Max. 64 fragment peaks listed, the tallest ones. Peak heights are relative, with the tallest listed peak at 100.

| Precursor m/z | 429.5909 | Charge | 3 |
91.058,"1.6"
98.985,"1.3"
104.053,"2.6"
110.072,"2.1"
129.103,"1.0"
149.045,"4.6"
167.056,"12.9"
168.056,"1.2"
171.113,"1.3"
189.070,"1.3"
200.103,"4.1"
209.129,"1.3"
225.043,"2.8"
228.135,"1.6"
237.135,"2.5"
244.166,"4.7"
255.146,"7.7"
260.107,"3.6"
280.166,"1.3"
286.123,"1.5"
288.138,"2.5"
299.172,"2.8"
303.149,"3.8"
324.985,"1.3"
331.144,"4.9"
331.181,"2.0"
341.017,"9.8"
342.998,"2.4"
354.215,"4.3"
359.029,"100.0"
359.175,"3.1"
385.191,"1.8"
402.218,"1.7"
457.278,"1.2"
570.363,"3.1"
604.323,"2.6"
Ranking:
  HVPVGGGLLNVPK, probability 0.90
PTMs: none; Chemical formula: C59H99N17O15; Monoisotopic mass: 1285.7507 Da; Intensity explained: 8%; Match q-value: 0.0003; Protein match: Cytosine-specific methyltransferase (HWQ14_02120, A0A7H8UAQ8); Taxon: Enterobacter cloacae
Peak annotations: y2 (244.166); y4 (457.278); y5 (570.363); b2 (237.135); b7 (604.323); y1-H2O (129.103); immonium H (110.072)

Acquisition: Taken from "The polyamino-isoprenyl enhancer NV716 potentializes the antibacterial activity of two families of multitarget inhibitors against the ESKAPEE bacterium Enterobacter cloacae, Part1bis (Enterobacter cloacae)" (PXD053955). organism=Enterobacter cloacae. Sample conditions: strain: ATCC 23355; material: cell lysate; extract: streptavidin enrichment of click-labelled proteins. Digest: trypsin. Analysis was carried out on Q Exactive Plus. The software merged each recognised isotope cluster into one peak at charge 1.